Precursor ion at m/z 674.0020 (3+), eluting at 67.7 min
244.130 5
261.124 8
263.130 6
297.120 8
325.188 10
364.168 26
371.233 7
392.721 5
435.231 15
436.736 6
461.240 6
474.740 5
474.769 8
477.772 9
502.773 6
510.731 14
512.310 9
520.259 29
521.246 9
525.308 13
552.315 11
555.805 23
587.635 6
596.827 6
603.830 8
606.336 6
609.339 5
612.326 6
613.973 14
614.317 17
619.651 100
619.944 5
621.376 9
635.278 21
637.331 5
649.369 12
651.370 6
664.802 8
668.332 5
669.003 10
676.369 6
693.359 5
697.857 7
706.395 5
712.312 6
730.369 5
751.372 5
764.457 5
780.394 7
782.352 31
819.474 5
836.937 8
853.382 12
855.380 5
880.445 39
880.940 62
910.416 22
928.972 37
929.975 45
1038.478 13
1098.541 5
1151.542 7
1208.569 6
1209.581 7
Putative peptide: YPSLTLHGIQGAFDGVGC[Carbamidomethyl]K [confident]
PTMs: carbamidomethylation on C18 | Formula: C90H138N24O27S | Bond coverage: 13 of 18 | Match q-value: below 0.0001 | Measured neutral mass: 2018.984 Da | Residues the ladder does not order: T5-H7, G15-V16, G17-K19
Fragment matches:
364.168,y3
520.259,y5
635.278,y6
782.352,y7
853.382,y8
910.416,y9
1038.478,y10
1151.542,y11
1208.569,y12
780.394,y15 2+
836.937,y16 2+
880.445,y17 2+
928.972,y18 2+
619.651,y18 3+
261.124,b2
461.240,b4
435.231,b8 2+
555.805,b10 2+
693.359,b13 2+
510.731,y10-H2O 2+
664.802,y13-NH3 2+
668.332,precursor-NH3 3+
512.310,PSLTL internal
649.369,PSLTLH internal
880.940,y17 2+ isotope
1209.581,y12 isotope

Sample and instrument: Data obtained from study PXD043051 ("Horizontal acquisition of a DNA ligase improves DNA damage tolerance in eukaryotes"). Source species: Adineta vaga. Sample conditions: material: whole animal soluble protein extract. Digestion enzyme: trypsin. What were the spectra measured on? timsTOF Pro.